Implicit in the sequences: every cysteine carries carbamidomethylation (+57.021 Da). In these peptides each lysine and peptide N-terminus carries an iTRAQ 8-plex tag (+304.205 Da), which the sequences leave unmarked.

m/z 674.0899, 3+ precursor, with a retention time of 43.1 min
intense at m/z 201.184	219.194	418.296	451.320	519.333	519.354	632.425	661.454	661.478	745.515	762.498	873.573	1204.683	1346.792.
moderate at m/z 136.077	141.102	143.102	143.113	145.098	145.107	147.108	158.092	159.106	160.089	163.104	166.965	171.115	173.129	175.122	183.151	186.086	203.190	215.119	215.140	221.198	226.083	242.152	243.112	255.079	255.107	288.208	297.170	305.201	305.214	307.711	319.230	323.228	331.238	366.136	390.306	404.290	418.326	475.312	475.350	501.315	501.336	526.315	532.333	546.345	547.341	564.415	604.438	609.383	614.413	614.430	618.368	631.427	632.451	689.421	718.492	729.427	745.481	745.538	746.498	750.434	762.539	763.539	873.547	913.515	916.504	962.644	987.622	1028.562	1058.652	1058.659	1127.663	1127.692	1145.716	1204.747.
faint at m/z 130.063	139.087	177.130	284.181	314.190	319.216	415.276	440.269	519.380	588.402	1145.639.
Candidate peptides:
1) ITILQNASITPIK (confidence 99%)
Precursor mass error: -3.7 ppm; Intensity explained: 36%; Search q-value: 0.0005; Taxon: Mus musculus; Precursor neutral mass: 2019.248 Da; Residues whose order the peaks leave open: S8-I9, P11-I12
Ions assigned:
- tag ion, 305.214
- a1, 390.306
- b1, 418.296
- y1, 451.320
- y11 3+, 501.315
- b2-H2O, 501.336
- b2, 519.354
- a3, 604.438
- b3-H2O, 614.413
- b3, 632.425
- y3, 661.454
- y4-NH3, 745.481
- b4, 745.515
- y4, 762.498
- b5, 873.573
- b6, 987.622
- b7, 1058.652
- b8-H2O, 1127.663

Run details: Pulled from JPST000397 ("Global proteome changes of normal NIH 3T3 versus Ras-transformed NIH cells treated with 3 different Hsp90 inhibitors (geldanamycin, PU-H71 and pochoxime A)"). The sample derives from Mus musculus. Sample details: material: cultured fibroblast cells; time: 24 h treatment; medium: DMEM with 10% fetal bovine serum; mixed in run: normal NIH-3T3 and Ras-transformed NIH-3T3 cells treated with vehicle (DMSO), geldanamycin, PU-H71 or pochoxime A. The proteins had been digested by trypsin. For these measurements the instrument was TripleTOF 5600.